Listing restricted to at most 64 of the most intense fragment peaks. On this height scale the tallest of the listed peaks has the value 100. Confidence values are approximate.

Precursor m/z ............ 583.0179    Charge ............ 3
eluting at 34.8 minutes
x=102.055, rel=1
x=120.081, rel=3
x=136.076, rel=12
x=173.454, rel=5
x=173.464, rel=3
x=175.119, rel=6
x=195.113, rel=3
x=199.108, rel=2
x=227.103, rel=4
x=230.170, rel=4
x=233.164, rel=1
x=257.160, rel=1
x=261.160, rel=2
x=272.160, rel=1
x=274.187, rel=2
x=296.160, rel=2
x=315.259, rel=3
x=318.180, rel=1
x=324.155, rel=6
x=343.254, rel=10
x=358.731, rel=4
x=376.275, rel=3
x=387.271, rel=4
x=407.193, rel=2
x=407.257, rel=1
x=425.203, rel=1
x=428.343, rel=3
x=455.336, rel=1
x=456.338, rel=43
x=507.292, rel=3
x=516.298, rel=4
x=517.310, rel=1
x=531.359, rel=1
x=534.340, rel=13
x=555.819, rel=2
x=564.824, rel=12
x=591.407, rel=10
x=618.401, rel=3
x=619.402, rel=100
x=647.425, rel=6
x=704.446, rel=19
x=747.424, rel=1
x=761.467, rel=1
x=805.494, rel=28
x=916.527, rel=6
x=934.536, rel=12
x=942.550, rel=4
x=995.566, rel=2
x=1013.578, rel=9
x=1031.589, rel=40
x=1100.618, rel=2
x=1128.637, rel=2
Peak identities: b3 619.402, b2 456.338, y9 1031.589, y7 805.494, y6 704.446, y4 534.340, y8 934.536, y10²⁺ 564.824, immonium Y 136.076, a3 591.407, b1 343.254, y9-H2O 1013.578, y1 175.119, y8-H2O 916.527, internal PPE 324.155, y5 647.425, y3 387.271, b6 942.550, internal PE 227.103, cleaved tag 230.170, y9²⁺ 516.298, y9-H2O²⁺ 507.292, immonium F 120.081, a1 315.259, a2 428.343, internal PP 195.113, y2 274.187, y10-H2O²⁺ 555.819, b8 1100.618, internal PE-CO 199.108, internal LF 261.160, y10 1128.637, internal GLF 318.180, internal LF-CO 233.164, internal TGL 272.160, y2-NH3 257.160, immonium E 102.055, y4-NH3 517.310, internal PPET 425.203
Leading candidate: (+229.16)-LLYPPETGLFLVR (99%)
Calculated monoisotopic mass: 1746.0283 Da; Precursor mass error: +2.1 ppm; Cleavages seen: 12 of 12; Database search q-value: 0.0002; Protein's organism: Homo sapiens

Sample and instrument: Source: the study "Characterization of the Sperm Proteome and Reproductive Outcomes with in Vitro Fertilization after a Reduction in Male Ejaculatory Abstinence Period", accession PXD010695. Taxon: Homo sapiens. Experimental condition: material: sperm from semen; clinical group: normal. The protease here was trypsin. Mass spectrometer: Orbitrap Fusion. Fragmentation method: HCD.